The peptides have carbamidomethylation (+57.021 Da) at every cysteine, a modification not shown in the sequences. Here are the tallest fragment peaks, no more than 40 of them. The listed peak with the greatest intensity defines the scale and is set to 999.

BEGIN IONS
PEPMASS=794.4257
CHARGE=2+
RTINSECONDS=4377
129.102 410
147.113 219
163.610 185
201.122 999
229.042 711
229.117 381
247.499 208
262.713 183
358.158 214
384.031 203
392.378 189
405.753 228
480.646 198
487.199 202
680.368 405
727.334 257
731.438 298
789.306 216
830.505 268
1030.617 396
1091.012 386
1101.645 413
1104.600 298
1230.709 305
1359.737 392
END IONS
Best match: DIEEASLVKVELDK [almost certain, 99%]
Formula: C69H118N16O26; Error: -2.2 ppm; Backbone bonds with an ion: 7 of 13; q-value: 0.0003; Protein: Neurofilament medium polypeptide (NEFM, P07197); Protein positions: 209-222; Organism: Homo sapiens; Neutral mass: 1586.837 Da; Residues whose order the peaks leave open: D1-I2, S6-L7, K9-D13
Fragment annotation: 147.11 y1, 731.44 y6, 830.51 y7, 1030.62 y9, 1101.65 y10, 1230.71 y11, 1359.74 y12, 680.37 y12++, 229.12 b2, 358.16 b3, 487.20 b4, 129.10 y1-H2O, 201.12 a2

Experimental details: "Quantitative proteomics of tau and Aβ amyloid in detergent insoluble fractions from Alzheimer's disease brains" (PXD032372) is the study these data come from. Biological source: Homo sapiens. Sample conditions: material: frontal cortex; clinical group: Alzheimer's disease. Proteolysis: trypsin. Acquisition: HCD on Orbitrap Eclipse.